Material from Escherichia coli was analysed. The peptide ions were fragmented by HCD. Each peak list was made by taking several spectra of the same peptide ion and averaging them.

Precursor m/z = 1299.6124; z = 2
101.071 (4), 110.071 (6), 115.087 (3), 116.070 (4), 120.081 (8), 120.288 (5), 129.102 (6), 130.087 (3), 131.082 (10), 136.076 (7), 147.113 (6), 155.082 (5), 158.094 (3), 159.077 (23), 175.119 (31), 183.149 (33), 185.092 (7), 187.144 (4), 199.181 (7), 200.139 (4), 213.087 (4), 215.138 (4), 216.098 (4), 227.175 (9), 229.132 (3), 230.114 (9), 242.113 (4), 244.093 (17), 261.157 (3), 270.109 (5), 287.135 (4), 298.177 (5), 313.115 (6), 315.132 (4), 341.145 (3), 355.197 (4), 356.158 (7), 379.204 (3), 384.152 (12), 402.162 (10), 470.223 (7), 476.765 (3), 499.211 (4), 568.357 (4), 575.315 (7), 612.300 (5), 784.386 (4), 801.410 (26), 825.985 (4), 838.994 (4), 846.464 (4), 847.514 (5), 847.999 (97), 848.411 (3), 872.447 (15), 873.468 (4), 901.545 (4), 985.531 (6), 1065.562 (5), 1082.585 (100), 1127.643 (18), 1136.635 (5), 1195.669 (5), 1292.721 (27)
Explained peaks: 175.119 (y1), 575.315 (y5), 801.410 (y7), 872.447 (y8), 985.531 (y9), 1082.585 (y10), 1195.669 (y11), 158.094 (y1-NH3), 287.135 (y2-NH3), 784.386 (y7-NH3), 1065.562 (y10-NH3), 298.177 (SIP internal), 110.071 (immonium H)
Candidates:
* IHLDASMSC[Carbamidomethyl]ADDSIPLAPETVAER	good, 90%
Elemental formula: C108H176N30O40S2; Monoisotopic mass: 2597.2102 Da; Share of listed intensity explained: 33%; Bond coverage: 7 of 23